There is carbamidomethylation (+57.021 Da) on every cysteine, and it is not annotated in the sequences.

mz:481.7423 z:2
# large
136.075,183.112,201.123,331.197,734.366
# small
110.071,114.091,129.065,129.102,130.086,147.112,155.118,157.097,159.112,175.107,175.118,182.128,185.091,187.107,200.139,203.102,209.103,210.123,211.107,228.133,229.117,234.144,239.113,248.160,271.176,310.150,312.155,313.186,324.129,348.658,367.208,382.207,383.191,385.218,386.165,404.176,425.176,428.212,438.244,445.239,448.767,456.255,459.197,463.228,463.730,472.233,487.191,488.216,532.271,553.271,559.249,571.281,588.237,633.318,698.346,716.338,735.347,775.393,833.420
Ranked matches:
1. (ac)-SVTTSNPSK - 0.99
PTMs: acetylation on the N-terminus; Formula: C39H67N11O17; Mass error: -1.7 ppm; Intensity explained: 49%; Organism: Homo sapiens
Fragment annotation:
m/z 147.112: y1 +K
m/z 234.144: y2 +S
m/z 331.197: y3 +P
m/z 445.239: y4 +N
m/z 532.271: y5 +S
m/z 633.318: y6 +T
m/z 734.366: y7 +T
m/z 229.117: b2 +(ac)-SV
m/z 129.102: y1-H2O
m/z 130.086: y1-NH3
m/z 313.186: y3-H2O
m/z 428.212: y4-NH3
m/z 211.107: b2-H2O
m/z 312.155: b3-H2O
m/z 201.123: a2
m/z 157.097: PS-CO internal
m/z 175.107: TT-CO internal
m/z 185.091: PS internal
m/z 203.102: TT internal
m/z 386.165: SNPS internal
m/z 404.176: TTSN internal

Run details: This sample is of Homo sapiens origin. Recorded for this sample: clinical group: histologically normal; time: adult; material: heart; extract: SDS-PAGE gel protein fractionation; method: gel fractionation, LTQ Orbitrap Elite; fraction: 18. The proteins underwent trypsin digestion. The spectra were recorded with HCD fragmentation.